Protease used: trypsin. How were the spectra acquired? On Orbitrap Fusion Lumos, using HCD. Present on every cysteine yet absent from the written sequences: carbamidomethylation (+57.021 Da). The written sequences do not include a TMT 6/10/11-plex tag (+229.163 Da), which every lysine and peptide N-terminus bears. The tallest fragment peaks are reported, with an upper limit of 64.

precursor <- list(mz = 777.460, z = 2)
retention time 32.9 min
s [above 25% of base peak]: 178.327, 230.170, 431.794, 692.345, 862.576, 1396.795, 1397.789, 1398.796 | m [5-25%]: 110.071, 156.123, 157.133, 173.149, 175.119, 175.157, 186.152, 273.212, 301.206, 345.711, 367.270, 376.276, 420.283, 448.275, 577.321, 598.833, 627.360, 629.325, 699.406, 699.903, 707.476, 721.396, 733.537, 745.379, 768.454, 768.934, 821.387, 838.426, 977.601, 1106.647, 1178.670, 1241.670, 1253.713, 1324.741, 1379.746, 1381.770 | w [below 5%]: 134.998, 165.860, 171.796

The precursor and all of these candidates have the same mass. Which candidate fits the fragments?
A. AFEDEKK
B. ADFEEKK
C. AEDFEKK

Option A.

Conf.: 0.99
Matched peaks:
m/z 376.276: y1
m/z 733.537: y2
m/z 862.576: y3
m/z 977.601: y4
m/z 1106.647: y5
m/z 1253.713: y6
m/z 627.360: y6++
m/z 301.206: b1
m/z 448.275: b2
m/z 577.321: b3
m/z 692.345: b4
m/z 821.387: b5
m/z 273.212: a1
m/z 420.283: a2
m/z 768.454: p-H2O++
m/z 230.170: whole tag